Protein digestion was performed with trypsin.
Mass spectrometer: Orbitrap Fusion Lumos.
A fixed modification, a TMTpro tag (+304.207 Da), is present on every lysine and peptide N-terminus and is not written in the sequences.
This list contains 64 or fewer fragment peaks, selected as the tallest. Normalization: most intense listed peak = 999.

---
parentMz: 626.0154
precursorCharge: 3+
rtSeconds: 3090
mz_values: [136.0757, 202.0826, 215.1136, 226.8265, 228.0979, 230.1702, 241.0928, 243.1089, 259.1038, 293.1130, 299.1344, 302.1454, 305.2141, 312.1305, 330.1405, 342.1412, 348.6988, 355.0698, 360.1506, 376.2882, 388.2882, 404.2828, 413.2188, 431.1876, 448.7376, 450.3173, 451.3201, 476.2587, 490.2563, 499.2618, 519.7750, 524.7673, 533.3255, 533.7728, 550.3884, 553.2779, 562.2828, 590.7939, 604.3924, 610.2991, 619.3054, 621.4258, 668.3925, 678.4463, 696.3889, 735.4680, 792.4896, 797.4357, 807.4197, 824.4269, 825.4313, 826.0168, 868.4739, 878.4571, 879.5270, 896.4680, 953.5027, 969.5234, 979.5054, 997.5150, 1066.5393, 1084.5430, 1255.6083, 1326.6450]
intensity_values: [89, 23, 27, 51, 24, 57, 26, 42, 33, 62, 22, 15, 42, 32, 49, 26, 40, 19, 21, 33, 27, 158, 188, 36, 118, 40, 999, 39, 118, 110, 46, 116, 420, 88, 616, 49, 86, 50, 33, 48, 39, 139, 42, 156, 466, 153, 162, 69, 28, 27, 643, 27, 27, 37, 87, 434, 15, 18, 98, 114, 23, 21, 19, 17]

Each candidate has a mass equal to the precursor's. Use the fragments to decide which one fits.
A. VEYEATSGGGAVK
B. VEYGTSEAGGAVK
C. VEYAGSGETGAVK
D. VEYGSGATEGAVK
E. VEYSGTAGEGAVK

A, namely VEYEATSGGGAVK.

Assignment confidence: 99%
Annotation: imm Y 136.0757 | internal-SGG 202.0826 | internal-GGGA 243.1089 | internal-SGGG 259.1038 | internal-EY 293.1130 | intact tag 305.2141 | a1 376.2882 | b1 404.2828 | y1 451.3201 | b2 533.3255 | y2 550.3884 | y3 621.4258 | a3 668.3925 | y4 678.4463 | b3 696.3889 | y5 735.4680 | y6 792.4896 | a4 797.4357 | b4-H2O 807.4197 | b4 825.4313 | a5 868.4739 | b5-H2O 878.4571 | y7 879.5270 | b5 896.4680 | a6 969.5234 | b6-H2O 979.5054 | b6 997.5150 | b7-H2O 1066.5393 | b7 1084.5430 | b10 1255.6083 | b11 1326.6450